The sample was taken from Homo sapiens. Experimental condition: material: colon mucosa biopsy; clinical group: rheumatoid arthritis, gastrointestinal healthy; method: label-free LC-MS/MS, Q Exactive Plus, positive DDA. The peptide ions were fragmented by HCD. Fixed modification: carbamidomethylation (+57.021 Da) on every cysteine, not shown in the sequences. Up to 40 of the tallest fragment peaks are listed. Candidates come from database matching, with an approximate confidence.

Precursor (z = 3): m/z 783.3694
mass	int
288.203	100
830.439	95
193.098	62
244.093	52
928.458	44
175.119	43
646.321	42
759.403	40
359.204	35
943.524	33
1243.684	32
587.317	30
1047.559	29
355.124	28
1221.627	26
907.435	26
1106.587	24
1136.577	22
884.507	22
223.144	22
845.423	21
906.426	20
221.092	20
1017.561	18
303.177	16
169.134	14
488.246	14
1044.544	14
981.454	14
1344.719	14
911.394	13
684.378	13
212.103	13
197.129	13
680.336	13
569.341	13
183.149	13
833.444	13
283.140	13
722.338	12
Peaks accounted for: y1 at 175.119 | y2 at 288.203 | y5 at 646.321 | y6 at 759.403 | y7 at 830.439 | y8 at 943.524 | y9 at 1106.587
Rank 1: [Acetyl]-GHDQLAYDGKDYIALNEDLR (confidence 90%)
Mods: acetylation on the N-terminus | Chemical formula: C102H154N28O36 | Calculated mass: 2347.1081 Da | Share of listed intensity explained: 34% | Backbone bonds with an ion: 7 of 19 | Residues the ladder does not order: G1-D11, N16-D18